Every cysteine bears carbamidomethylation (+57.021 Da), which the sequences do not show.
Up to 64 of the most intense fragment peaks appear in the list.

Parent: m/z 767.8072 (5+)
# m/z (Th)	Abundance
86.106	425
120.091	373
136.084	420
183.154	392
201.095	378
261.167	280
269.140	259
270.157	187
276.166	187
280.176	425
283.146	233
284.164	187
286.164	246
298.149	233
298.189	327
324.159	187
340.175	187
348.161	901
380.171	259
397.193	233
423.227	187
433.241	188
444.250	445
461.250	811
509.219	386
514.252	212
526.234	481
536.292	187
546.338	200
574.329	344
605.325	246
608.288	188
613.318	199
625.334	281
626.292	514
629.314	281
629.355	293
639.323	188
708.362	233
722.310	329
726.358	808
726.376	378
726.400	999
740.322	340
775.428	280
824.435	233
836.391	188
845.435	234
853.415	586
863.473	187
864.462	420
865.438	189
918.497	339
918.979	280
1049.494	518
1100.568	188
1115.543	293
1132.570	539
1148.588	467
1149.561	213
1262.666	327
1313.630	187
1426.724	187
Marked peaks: [(444.250, "y4"), (629.314, "y6"), (726.376, "y7"), (1148.588, "y10"), (824.435, "y15^2+"), (918.497, "y17^2+"), (348.161, "b3"), (574.329, "b5"), (1313.630, "b12"), (1426.724, "b13"), (708.362, "y7-18"), (845.435, "y8-18")]
Likeliest peptide: AEFILPNGQEVDLPISYLTSVSSLIVWHPANPAEK - strong, 90%
Mods: none | Chemical formula: C177H272N42O53 | Monoisotopic mass: 3833.9880 Da | From protein: Microtubule-associated protein 1B (MAP1B, P46821) | Residues: 449-483

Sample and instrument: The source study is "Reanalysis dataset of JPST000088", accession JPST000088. Source organism: Homo sapiens. Human dermal fibroblast proteome digested, analysed without prefractionation on a two-meter-long monolithic silica C18 capillary column coupled to a TripleTOF 5600; searched with ProteinPilot, X!Tandem and Comet at 1% FDR. The digest was prepared with trypsin. The instrument used was TripleTOF 5600.